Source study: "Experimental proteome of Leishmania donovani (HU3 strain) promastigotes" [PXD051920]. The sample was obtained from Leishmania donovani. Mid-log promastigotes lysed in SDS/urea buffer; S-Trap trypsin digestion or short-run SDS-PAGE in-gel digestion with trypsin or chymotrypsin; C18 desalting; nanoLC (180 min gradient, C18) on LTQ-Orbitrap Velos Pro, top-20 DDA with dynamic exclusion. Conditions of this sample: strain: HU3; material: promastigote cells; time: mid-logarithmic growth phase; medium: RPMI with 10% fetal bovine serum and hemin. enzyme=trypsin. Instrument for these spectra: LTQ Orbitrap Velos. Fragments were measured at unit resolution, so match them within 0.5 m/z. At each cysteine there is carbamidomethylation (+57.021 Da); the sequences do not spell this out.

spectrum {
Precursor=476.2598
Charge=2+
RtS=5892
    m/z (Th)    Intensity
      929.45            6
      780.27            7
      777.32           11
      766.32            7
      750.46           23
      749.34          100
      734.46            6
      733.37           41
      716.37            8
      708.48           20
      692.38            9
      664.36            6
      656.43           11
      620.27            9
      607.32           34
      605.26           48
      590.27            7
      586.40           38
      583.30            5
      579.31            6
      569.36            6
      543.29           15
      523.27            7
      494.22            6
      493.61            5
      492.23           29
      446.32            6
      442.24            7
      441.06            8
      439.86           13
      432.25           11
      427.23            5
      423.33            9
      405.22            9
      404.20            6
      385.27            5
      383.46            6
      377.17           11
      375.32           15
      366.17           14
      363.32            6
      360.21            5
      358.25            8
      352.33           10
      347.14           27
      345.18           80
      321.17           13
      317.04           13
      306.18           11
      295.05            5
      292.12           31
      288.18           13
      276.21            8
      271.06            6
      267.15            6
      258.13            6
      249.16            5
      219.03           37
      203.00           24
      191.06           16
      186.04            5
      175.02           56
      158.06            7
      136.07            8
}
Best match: AMYQLGLR, 99%
Precursor error: +4.5 ppm; Intensity explained: 46%; Backbone bonds with an ion: 6 of 7; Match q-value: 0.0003; From protein: Cytochrome c oxidase VIII (COX VIII), putative (CGC20_3340, A0A3Q8ICK1); Protein's organism: Leishmania donovani; Precursor neutral mass: 950.505 Da; Residues whose order the peaks leave open: A1-M2
Marked peaks: 288.18 y2, 345.18 y3, 586.40 y5, 749.34 y6, 375.32 y6^2, 203.00 b2, 366.17 b3, 494.22 b4, 607.32 b5, 664.36 b6, 777.32 b7, 158.06 y1-17, 271.06 y2-17, 569.36 y5-17, 186.04 b2-17, 590.27 b5-17, 579.31 a5, 175.02 a2 or y1, 136.07 Y immonium, 750.46 y6 isotope